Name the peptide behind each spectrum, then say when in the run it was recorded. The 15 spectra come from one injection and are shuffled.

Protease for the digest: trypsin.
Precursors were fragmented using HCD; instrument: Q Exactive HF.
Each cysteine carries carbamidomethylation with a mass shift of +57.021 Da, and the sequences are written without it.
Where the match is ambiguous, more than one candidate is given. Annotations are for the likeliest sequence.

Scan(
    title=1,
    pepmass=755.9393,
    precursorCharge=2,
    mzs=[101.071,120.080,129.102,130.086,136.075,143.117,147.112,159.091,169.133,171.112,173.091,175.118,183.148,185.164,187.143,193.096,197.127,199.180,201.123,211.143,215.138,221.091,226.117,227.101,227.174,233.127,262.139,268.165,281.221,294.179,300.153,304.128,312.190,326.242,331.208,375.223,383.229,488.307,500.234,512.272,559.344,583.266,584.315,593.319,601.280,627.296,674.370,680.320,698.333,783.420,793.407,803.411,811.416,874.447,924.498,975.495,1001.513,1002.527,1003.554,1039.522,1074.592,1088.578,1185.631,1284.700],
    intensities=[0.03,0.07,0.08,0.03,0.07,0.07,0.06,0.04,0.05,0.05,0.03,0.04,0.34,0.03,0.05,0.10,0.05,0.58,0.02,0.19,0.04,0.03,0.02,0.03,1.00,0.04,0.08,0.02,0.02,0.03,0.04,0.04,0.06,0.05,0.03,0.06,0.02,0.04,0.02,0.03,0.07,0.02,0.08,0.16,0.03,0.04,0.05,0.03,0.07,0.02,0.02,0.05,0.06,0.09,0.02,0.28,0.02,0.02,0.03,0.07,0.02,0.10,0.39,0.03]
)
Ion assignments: 147.11: y1 | 262.14: y2 | 375.22: y3 | 488.31: y4 | 559.34: y5 | 674.37: y6 | 803.41: y7 | 874.45: y8 | 975.50: y9 | 1088.58: y10 | 1185.63: y11 | 593.32: y11(2+) | 1284.70: y12 | 227.17: b2 | 326.24: b3 | 129.10: y1-H2O | 130.09: y1-NH3 | 584.32: y11-H2O(2+) | 199.18: a2 | 169.13: VP-CO internal | 173.09: TA internal | 183.15: PL-CO internal | 187.14: LT-CO internal | 197.13: VP internal | 211.14: PL internal | 215.14: LT internal | 294.18: PLT-H2O internal | 300.15: DAL internal | 312.19: PLT internal | 383.23: PLTA internal | 512.27: PLTAE internal | 627.30: PLTAED internal
Call: ILVPLTAEDALLDK
Match probability: 99%
RT (min): 22.8

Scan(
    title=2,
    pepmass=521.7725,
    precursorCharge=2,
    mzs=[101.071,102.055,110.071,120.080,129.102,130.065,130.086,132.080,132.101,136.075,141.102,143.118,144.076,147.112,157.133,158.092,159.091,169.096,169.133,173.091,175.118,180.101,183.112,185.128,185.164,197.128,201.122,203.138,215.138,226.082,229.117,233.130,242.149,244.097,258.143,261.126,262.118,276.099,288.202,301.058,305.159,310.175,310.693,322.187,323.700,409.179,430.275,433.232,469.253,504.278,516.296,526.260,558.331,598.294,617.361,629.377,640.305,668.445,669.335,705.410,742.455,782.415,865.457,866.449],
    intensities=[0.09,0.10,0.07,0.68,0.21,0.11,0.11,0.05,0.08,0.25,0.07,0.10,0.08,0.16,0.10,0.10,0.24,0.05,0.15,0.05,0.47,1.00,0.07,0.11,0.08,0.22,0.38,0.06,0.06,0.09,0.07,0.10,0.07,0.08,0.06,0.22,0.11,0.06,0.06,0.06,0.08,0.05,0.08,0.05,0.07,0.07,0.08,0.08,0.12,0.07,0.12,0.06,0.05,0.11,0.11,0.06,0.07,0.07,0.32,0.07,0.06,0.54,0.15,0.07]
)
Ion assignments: 175.12: y1 | 322.19: y2 | 469.25: y3 | 598.29: y4 | 669.34: y5 | 782.42: y6 | 261.13: b2 | 158.09: y1-NH3 | 305.16: y2-NH3 | 865.46: y7-CH4SO | 197.13: b2-CH4SO | 233.13: a2 | 102.06: Imm-E | 120.08: Imm-F
Call: IM[Oxidation]LAEFFR
Match probability: 99%
RT (min): 22.5

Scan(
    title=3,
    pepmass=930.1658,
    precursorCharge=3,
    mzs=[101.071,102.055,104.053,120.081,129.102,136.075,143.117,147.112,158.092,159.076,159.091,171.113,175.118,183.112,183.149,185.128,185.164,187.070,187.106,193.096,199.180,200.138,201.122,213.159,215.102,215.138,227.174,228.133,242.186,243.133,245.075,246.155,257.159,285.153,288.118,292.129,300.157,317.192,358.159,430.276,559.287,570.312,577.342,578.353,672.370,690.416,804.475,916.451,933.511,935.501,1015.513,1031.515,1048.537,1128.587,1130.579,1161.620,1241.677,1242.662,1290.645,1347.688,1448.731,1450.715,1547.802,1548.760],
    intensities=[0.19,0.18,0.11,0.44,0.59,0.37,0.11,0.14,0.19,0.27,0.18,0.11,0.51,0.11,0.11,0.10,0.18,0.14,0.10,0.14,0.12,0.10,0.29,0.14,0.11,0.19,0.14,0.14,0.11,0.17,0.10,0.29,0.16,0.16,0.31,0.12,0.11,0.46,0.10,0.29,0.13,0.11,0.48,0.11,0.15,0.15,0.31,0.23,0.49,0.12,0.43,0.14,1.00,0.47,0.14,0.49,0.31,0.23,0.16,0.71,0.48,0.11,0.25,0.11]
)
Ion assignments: 175.12: y1 | 246.16: y2 | 317.19: y3 | 430.28: y4 | 577.34: y5 | 804.48: y7 | 933.51: y8 | 1048.54: y9 | 1161.62: y10 | 1347.69: y12 | 1448.73: y13 | 1547.80: y14 | 242.19: b2 | 559.29: b5 | 672.37: b6 | 1015.51: b9 | 1128.59: b10 | 1241.68: b11 | 158.09: y1-NH3 | 1031.52: y9-NH3 | 159.08: TG internal | 183.11: VT-H2O internal | 185.13: AL internal | 185.16: VL-CO internal | 187.07: GE internal | 187.11: DV-CO internal | 199.18: LI-CO internal | 200.14: NL-CO internal | 201.12: VT internal | 213.16: VL internal | 215.10: DV internal | 215.14: LE-CO internal | 227.17: LI internal | 228.13: NL internal | 243.13: LE internal | 245.08: ED internal | 288.12: TGE internal | 300.16: GEL internal | 358.16: LED internal | 102.06: Imm-E | 104.05: Imm-M | 120.08: Imm-F
Call: LKDMALEDVLIVTGELDENLFLAAR
Match probability: 99%
RT (min): 29.0

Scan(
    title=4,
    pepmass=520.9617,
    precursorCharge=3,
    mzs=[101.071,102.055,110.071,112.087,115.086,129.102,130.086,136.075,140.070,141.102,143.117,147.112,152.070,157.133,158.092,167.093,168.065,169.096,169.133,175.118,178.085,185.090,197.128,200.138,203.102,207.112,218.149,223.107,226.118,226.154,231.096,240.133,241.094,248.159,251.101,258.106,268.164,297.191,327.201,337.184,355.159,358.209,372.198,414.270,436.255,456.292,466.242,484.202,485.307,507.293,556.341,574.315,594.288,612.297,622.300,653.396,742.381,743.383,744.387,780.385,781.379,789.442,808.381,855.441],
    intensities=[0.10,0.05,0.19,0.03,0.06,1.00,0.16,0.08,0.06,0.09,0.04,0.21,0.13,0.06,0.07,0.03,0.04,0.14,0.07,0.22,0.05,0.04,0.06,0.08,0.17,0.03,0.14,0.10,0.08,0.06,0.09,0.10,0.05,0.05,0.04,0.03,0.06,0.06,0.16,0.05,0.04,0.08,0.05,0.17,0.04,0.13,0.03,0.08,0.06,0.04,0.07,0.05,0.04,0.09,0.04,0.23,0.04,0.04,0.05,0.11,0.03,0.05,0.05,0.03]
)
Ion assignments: 147.11: y1 | 218.15: y2 | 414.27: y4 | 485.31: y5 | 556.34: y6 | 653.40: y7 | 327.20: y7(2+) | 226.15: b2 | 612.30: b5 | 780.39: b7 | 129.10: y1-H2O | 130.09: y1-NH3 | 200.14: y2-H2O | 337.18: b3-NH3 | 169.10: b3-NH3(2+) | 594.29: b5-H2O | 240.13: PAA internal | 268.16: APV internal | 297.19: PAK internal | 355.16: PQE internal | 436.26: PAAPV internal | 484.20: PQEE internal | 507.29: PAAPVA internal | 101.07: Imm-Q | 102.06: Imm-E
Call: KPQEEPAKPAAPVAK
Match probability: 99%
RT (min): 8.0

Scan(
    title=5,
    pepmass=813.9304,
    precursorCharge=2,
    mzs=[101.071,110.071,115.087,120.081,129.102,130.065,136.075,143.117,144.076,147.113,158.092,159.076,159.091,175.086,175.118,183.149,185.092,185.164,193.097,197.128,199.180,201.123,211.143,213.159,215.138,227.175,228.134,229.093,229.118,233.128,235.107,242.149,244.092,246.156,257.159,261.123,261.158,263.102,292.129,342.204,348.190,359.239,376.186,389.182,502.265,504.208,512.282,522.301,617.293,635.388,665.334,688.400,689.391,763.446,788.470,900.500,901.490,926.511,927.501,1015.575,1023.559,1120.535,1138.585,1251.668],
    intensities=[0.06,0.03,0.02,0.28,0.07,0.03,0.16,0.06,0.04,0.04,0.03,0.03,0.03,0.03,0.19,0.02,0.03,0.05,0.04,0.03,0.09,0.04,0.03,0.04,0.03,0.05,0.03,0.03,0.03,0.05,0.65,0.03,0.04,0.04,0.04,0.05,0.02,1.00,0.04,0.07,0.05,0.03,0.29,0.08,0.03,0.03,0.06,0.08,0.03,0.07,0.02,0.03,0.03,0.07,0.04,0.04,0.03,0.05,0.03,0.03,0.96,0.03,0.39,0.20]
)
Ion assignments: 175.12: y1 | 246.16: y2 | 359.24: y3 | 522.30: y4 | 635.39: y5 | 763.45: y6 | 926.51: y7 | 1023.56: y8 | 512.28: y8(2+) | 1138.59: y9 | 1251.67: y10 | 263.10: b2 | 376.19: b3 | 158.09: y1-NH3 | 235.11: a2 | 348.19: a3 | 199.18: II-CO internal | 201.12: ID-CO internal | 227.18: II internal | 229.12: ID internal | 233.13: PY-CO internal | 242.15: QI internal | 261.12: PY internal | 261.16: FI internal | 292.13: YQ internal | 342.20: IID internal | 389.18: PYQ internal | 502.27: PYQI internal | 504.21: DPYQ internal | 101.07: Imm-Q | 120.08: Imm-F | 136.08: Imm-Y
Call: DFIIDPYQIYLAR
Match probability: 99%
RT (min): 26.3

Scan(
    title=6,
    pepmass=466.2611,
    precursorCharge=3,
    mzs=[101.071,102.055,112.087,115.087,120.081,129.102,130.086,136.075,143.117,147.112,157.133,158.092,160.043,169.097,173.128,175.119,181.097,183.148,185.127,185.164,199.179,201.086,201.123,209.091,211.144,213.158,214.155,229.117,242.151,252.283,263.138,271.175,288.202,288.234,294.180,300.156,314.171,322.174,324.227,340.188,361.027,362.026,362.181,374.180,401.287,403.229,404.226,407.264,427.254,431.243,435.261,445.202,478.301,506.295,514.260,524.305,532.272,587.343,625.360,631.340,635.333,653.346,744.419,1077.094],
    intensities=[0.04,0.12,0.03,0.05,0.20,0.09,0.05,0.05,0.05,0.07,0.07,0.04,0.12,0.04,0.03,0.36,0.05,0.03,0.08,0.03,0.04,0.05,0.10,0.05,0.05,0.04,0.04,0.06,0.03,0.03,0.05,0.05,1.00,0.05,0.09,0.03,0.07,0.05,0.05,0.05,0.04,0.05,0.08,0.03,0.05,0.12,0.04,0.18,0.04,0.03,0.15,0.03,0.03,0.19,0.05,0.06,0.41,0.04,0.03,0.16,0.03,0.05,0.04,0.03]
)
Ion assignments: 175.12: y1 | 288.20: y2 | 403.23: y3 | 532.27: y4 | 631.34: y5 | 744.42: y6 | 340.19: b3 | 524.31: b5 | 653.35: b6 | 158.09: y1-NH3 | 271.18: y2-NH3 | 514.26: y4-H2O | 625.36: y11-H2O(2+) | 209.09: b2-H2O | 322.17: b3-H2O | 435.26: b4-H2O | 506.30: b5-H2O | 635.33: b6-H2O | 102.06: a1 | 157.13: LA-CO internal | 183.15: PL-CO internal | 185.13: LA internal | 185.16: LV-CO internal | 201.09: AE internal | 201.12: VE-CO internal | 211.14: PL internal | 213.16: LV internal | 229.12: VE internal | 314.17: LAE internal | 324.23: PLL internal | 427.25: LLAE internal | 112.09: Imm-R-NH3
Call: EPLLAELVEDIR
Match probability: 99%
RT (min): 27.8

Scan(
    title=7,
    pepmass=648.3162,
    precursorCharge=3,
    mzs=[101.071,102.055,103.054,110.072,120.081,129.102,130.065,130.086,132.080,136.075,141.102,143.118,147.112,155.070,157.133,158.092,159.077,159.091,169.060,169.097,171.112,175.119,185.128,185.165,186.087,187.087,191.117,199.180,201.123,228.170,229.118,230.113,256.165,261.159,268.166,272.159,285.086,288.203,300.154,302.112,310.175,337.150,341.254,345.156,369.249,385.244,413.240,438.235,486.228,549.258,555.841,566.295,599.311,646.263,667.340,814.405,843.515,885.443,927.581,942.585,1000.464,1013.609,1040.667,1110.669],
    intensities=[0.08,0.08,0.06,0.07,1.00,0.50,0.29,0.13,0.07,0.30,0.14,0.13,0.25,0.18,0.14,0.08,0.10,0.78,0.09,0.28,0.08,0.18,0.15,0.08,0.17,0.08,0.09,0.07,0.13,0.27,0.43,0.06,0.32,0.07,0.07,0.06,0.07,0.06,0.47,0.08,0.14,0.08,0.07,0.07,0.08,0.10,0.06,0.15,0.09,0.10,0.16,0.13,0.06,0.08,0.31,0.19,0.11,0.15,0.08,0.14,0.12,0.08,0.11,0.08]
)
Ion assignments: 147.11: y1 | 310.18: y2 | 438.24: y4 | 566.30: y5 | 667.34: y6 | 814.41: y7 | 885.44: y8 | 1000.46: y9 | 229.12: b2 | 300.15: b3 | 413.24: b4 | 599.31: b5 | 129.10: y1-H2O | 130.09: y1-NH3 | 549.26: y5-NH3 | 201.12: a2 | 272.16: a3 | 385.24: a4 | 157.13: AI-CO internal | 158.09: QG-CO internal | 159.08: GT internal | 185.13: AI internal | 186.09: QG internal | 230.11: TQ internal | 302.11: WD internal | 345.16: WGT internal | 101.07: Imm-Q | 120.08: Imm-F | 136.08: Imm-Y | 159.09: Imm-W
Call: IDAIWGTWDAFTQGAYK
Match probability: 99%
RT (min): 27.0

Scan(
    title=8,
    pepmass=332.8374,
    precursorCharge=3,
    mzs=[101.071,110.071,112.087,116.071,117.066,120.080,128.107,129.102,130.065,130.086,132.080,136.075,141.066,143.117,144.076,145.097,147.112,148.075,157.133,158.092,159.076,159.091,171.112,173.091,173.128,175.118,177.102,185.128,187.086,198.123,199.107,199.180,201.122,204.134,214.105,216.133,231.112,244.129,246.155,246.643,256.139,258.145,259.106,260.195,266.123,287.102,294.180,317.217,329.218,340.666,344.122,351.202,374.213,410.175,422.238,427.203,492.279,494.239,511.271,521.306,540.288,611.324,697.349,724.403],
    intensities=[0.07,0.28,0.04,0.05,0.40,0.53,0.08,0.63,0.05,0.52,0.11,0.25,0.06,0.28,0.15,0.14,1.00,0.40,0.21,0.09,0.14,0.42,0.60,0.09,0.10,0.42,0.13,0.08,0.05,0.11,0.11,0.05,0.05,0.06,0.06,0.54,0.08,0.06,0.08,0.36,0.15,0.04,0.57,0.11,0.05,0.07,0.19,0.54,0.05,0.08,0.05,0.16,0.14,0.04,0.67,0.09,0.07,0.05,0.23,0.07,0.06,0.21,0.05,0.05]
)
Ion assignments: 175.12: y1 | 246.16: y2 | 374.21: y3 | 511.27: y4 | 256.14: y4(2+) | 697.35: y5 | 158.09: y1-NH3 | 340.67: y5-NH3(2+) | 201.12: a2 | 101.07: Imm-Q | 110.07: Imm-H | 112.09: Imm-R-NH3 | 159.09: Imm-W
Call: IDAWHQAR
Match probability: 98%
RT (min): 11.1

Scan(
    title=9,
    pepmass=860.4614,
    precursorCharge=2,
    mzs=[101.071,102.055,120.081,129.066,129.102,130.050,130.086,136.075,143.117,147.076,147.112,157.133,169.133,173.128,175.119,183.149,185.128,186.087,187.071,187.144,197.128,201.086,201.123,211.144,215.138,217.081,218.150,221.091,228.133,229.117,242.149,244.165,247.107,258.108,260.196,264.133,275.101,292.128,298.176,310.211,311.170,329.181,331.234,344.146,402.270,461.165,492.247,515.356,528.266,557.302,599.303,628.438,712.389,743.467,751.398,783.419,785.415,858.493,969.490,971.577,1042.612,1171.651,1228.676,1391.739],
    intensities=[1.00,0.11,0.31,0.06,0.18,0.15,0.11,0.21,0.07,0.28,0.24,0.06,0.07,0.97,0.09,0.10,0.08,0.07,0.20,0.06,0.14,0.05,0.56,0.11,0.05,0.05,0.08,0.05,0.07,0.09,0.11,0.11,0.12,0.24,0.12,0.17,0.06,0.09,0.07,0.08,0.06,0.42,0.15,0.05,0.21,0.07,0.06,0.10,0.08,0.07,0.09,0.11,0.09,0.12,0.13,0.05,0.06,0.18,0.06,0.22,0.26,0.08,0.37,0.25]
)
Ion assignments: 147.11: y1 | 260.20: y2 | 331.23: y3 | 402.27: y4 | 515.36: y5 | 628.44: y6 | 743.47: y7 | 858.49: y8 | 971.58: y9 | 1042.61: y10 | 1171.65: y11 | 1228.68: y12 | 1391.74: y13 | 201.12: b2 | 329.18: b3 | 492.25: b4 | 129.10: y1-H2O | 130.09: y1-NH3 | 751.40: y14-H2O(2+) | 311.17: b3-H2O | 173.13: a2 | 157.13: AL-CO internal | 185.13: AL internal | 187.07: GE internal | 201.09: EA internal | 221.09: YG internal | 229.12: LD internal | 242.15: LQ internal | 258.11: GEA internal | 264.13: QY-CO internal | 292.13: QY internal | 344.15: LDD internal | 101.07: Imm-Q | 102.06: Imm-E | 136.08: Imm-Y
Call: SLQYGEALDDLLAAIK
Match probability: 99%
RT (min): 28.0

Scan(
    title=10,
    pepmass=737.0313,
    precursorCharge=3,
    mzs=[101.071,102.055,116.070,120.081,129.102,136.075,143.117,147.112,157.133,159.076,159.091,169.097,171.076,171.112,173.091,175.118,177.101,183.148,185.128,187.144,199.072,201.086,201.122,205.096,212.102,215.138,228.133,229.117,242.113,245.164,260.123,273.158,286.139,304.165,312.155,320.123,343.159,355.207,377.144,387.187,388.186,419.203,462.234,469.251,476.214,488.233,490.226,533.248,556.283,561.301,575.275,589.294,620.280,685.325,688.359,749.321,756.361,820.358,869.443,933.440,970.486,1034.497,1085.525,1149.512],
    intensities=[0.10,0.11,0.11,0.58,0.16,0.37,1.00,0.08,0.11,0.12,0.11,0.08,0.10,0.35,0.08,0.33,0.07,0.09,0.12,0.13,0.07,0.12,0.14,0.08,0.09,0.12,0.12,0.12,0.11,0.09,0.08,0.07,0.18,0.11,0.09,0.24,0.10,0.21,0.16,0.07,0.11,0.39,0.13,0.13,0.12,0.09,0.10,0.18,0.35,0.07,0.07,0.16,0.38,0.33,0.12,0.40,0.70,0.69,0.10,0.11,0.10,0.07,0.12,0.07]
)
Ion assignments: 175.12: y1 | 419.20: y3 | 533.25: y4 | 620.28: y5 | 749.32: y6 | 820.36: y7 | 933.44: y8 | 1034.50: y9 | 1149.51: y10 | 171.11: b2 | 286.14: b3 | 343.16: b4 | 490.23: b5 | 589.29: b6 | 688.36: b7 | 355.21: y3-CH4SO | 469.25: y4-CH4SO | 556.28: y5-CH4SO | 685.33: y6-CH4SO | 756.36: y7-CH4SO | 869.44: y8-CH4SO | 970.49: y9-CH4SO | 143.12: a2 | 462.23: a5 | 561.30: a6 | 157.13: AL-CO internal | 159.08: SA internal | 173.09: AE-CO internal | 177.10: GF-CO internal | 185.13: AL internal | 187.14: TL-CO internal | 201.09: AE internal | 201.12: VT internal | 205.10: GF internal | 212.10: NP internal | 215.14: TL internal | 229.12: ID internal | 242.11: TSA-H2O internal | 260.12: TSA internal | 304.17: GFV internal | 320.12: DGF internal | 387.19: SALD internal | 102.06: Imm-E | 120.08: Imm-F
Call: GIDGFVVTSALDTLAESNPM[Oxidation]R
Match probability: 99%
RT (min): 26.4

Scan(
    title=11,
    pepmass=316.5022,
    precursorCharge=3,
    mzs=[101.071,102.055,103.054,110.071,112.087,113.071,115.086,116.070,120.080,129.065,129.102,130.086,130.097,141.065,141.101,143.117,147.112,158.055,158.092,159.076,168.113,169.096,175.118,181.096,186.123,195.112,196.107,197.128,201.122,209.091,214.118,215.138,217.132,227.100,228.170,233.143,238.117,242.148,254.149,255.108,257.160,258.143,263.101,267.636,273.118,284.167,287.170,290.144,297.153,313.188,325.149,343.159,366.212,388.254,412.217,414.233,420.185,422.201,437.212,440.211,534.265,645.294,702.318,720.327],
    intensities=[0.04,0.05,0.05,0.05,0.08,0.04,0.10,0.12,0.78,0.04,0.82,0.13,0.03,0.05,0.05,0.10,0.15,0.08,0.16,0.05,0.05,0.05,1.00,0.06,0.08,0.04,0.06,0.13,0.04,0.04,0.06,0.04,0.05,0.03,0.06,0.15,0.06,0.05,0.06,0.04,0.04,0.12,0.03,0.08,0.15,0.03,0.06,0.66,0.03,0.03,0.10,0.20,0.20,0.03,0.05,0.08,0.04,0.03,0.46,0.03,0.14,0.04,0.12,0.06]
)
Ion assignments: 175.12: y1 | 290.14: y2 | 437.21: y3 | 534.27: y4 | 267.64: y4(2+) | 720.33: y6 | 228.17: b2 | 414.23: b4 | 158.09: y1-NH3 | 273.12: y2-NH3 | 420.19: y3-NH3 | 645.29: y5-H2O | 702.32: y6-H2O | 186.12: KG internal | 209.09: EP-H2O internal | 227.10: EP internal | 263.10: FD internal | 412.22: KGEP internal | 102.06: Imm-E | 112.09: Imm-R-NH3 | 120.08: Imm-F
Call: VKGEPFDR
Match probability: 98%
RT (min): 9.9

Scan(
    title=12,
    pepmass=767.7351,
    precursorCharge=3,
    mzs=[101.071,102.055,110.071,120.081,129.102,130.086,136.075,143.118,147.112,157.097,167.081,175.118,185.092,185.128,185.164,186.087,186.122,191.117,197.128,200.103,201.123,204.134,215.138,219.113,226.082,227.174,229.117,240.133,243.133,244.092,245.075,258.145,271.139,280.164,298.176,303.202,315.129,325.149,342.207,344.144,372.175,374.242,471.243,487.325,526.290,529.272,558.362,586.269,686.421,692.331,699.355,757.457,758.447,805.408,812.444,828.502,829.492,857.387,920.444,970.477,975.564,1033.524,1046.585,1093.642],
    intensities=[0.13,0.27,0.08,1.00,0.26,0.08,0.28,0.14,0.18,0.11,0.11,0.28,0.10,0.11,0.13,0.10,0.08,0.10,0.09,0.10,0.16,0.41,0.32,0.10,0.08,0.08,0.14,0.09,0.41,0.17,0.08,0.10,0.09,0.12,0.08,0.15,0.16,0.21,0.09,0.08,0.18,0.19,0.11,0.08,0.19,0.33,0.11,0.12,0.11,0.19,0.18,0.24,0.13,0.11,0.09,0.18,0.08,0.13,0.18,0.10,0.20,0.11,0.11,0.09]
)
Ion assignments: 147.11: y1 | 204.13: y2 | 303.20: y3 | 374.24: y4 | 487.33: y5 | 558.36: y6 | 686.42: y7 | 757.46: y8 | 828.50: y9 | 975.56: y10 | 1046.59: y11 | 243.13: b2 | 372.18: b3 | 471.24: b4 | 586.27: b5 | 699.36: b6 | 812.44: b7 | 129.10: y1-H2O | 130.09: y1-NH3 | 186.12: y2-H2O | 215.14: a2 | 157.10: VG internal | 185.13: AL internal | 186.09: AN internal | 191.12: AF-CO internal | 200.10: AQ internal | 201.12: EV-CO internal | 219.11: AF internal | 226.08: NE-H2O internal | 227.17: LI internal | 229.12: EV internal | 244.09: NE internal | 271.14: AAQ internal | 315.13: EAN internal | 344.14: EVD internal | 101.07: Imm-Q | 102.06: Imm-E | 120.08: Imm-F
Call: LEEVDLIEANEAFAAQALAVGK
Match probability: 99%
RT (min): 26.7

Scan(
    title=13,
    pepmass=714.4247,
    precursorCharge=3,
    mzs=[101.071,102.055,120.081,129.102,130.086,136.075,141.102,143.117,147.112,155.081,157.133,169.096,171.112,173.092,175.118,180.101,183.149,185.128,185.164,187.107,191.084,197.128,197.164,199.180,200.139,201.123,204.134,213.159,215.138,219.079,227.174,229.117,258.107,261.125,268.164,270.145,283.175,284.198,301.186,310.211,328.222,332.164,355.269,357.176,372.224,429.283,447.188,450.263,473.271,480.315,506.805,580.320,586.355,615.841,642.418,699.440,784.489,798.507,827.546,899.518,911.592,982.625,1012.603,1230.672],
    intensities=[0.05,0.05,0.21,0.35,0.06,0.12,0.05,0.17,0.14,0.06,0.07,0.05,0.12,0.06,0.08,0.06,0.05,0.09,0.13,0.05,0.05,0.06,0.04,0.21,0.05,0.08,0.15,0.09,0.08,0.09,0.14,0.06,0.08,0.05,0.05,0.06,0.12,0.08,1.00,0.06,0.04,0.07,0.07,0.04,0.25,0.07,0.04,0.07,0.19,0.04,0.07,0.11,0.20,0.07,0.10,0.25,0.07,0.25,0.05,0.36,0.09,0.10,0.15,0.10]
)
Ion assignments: 147.11: y1 | 204.13: y2 | 301.19: y3 | 372.22: y4 | 473.27: y5 | 586.36: y6 | 699.44: y7 | 798.51: y8 | 911.59: y9 | 982.63: y10 | 355.27: b3 | 642.42: b6 | 784.49: b8 | 899.52: b9 | 450.26: b9(2+) | 1012.60: b10 | 506.81: b10(2+) | 580.32: b11(2+) | 1230.67: b12 | 615.84: b12(2+) | 129.10: y1-H2O | 130.09: y1-NH3 | 187.11: y2-NH3 | 283.18: y3-H2O | 141.10: AP-CO internal | 143.12: VA-CO internal | 155.08: PG internal | 157.13: AL-CO internal | 169.10: AP internal | 171.11: VA internal | 173.09: TA internal | 185.13: AL internal | 185.16: LV-CO internal | 191.08: M[Oxidation]A-CO internal | 197.13: IT-H2O internal | 199.18: II-CO internal | 201.12: DI-CO internal | 213.16: LV internal | 215.14: IT internal | 219.08: M[Oxidation]A internal | 227.17: II internal | 229.12: DI internal | 258.11: AAD internal | 261.13: IM[Oxidation] internal | 270.15: TAP internal | 284.20: ALV internal | 310.21: IIT-H2O internal | 328.22: IIT internal | 332.16: IM[Oxidation]A internal | 357.18: VAAD internal | 447.19: ADIM[Oxidation] internal
Call: KIITSVAADIM[Oxidation]ALVLLTAPGK
Match probability: 99%
RT (min): 27.9

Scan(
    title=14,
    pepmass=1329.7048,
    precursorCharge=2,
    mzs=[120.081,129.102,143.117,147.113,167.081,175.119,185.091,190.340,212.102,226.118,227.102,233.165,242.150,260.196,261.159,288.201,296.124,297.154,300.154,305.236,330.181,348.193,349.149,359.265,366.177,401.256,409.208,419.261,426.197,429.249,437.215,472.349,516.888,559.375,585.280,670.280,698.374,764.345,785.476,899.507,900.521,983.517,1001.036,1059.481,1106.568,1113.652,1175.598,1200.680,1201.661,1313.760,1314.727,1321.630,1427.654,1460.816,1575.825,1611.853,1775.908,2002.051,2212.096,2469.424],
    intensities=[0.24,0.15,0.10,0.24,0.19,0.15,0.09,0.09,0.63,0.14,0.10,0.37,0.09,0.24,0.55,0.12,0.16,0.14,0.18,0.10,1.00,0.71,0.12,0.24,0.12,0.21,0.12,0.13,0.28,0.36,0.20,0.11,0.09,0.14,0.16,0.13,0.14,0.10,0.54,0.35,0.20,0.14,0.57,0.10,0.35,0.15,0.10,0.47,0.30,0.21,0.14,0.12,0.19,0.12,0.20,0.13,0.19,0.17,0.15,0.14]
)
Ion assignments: 147.11: y1 | 260.20: y2 | 359.27: y3 | 472.35: y4 | 559.38: y5 | 785.48: y7 | 899.51: y8 | 1113.65: y10 | 1200.68: y11 | 1313.76: y12 | 1460.82: y13 | 1775.91: y16 | 1001.04: y19(2+) | 1106.57: y21(2+) | 261.16: b2 | 348.19: b3 | 129.10: y1-H2O | 330.18: b3-H2O | 429.25: b4-H2O | 233.17: a2 | 212.10: PN internal | 226.12: PGA internal | 227.10: PE internal | 297.15: PGAA internal | 366.18: PNPG internal | 426.20: PGAAE internal | 437.22: PNPGA internal | 120.08: Imm-F
Call: LFSVPNPGAAEDFLSTINPESLVIK
Match probability: 99%
RT (min): 28.1

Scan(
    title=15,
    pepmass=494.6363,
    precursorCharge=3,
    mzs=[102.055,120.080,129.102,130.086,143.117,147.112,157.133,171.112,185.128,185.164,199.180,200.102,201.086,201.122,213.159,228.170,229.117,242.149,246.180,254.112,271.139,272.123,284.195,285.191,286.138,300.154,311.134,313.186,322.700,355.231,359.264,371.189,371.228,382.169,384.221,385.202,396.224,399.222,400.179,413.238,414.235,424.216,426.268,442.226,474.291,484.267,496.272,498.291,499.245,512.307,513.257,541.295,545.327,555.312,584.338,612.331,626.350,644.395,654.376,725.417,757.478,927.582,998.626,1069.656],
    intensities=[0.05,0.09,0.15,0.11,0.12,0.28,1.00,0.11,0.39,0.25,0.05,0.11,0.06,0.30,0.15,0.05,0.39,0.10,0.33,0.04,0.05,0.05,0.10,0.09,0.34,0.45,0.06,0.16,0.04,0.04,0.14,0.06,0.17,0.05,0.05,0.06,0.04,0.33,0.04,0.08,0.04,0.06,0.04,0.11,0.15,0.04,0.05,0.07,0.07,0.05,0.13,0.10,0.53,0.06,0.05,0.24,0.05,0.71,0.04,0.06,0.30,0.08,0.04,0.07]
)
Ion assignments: 147.11: y1 | 246.18: y2 | 359.26: y3 | 474.29: y4 | 545.33: y5 | 644.40: y6 | 322.70: y6(2+) | 757.48: y7 | 927.58: y9 | 998.63: y10 | 1069.66: y11 | 185.13: b2 | 284.20: b3 | 413.24: b4 | 555.31: b6 | 612.33: b7 | 725.42: b8 | 129.10: y1-H2O | 130.09: y1-NH3 | 228.17: y2-H2O | 157.13: a2 | 584.34: a7 | 143.12: GL-CO internal | 171.11: GL internal | 185.16: IV-CO internal | 200.10: AAG internal | 201.09: EA internal | 201.12: VE-CO internal | 213.16: IV internal | 229.12: VE internal | 242.15: AGL internal | 254.11: EAA-H2O internal | 272.12: EAA internal | 286.14: VAD internal | 300.15: VEA internal | 313.19: AAGL internal | 355.23: AGLL internal | 371.19: VEAA internal | 399.22: LVAD internal | 102.06: Imm-E
Call: AIVEAAGLLVADIVK
Match probability: 99%
RT (min): 26.7